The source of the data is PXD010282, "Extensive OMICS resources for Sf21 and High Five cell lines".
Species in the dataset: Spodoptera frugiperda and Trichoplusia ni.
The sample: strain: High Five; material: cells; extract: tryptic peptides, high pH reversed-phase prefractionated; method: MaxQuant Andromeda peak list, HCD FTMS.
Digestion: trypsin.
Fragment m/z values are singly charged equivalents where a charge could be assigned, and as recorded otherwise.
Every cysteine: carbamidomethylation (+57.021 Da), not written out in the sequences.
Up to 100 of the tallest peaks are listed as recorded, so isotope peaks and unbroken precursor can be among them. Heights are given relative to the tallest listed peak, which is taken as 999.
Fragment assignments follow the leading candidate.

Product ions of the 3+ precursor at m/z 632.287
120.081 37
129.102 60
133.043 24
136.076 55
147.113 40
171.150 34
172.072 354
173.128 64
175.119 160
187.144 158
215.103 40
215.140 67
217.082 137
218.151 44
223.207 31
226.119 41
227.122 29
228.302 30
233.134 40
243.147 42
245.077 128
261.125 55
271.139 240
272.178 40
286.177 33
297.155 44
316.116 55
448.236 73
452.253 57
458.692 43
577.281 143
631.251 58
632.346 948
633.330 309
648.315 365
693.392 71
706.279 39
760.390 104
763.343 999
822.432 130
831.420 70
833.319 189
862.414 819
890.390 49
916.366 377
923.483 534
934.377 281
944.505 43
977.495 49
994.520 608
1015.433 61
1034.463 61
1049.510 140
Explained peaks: 175.12 y1 +R, 448.24 y3 +CI, 577.28 y4 +E, 648.32 y5 +A, 763.34 y6 +D, 862.41 y7 +V, 833.32 b8, 934.38 b9 +T, 916.37 b9-H2O, 458.69 b9-H2O^2+, 1015.43 b10-H2O, 215.10 VD internal, 316.12 DAE internal, 133.04 immonium C(cam), 136.08 immonium Y
Rank 1: GDHYGTMATVVDAECIR, 0.99
Modifications: only the fixed ones
Molecular formula: C78H123N23O28S2
Calculated monoisotopic mass: 1893.8349 Da
Backbone bonds with an ion: 8 of 16
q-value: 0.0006
Protein: 5'-3' exoribonuclease 1 (LOC113502334, A0A7E5WHN5)
Taxon: Trichoplusia ni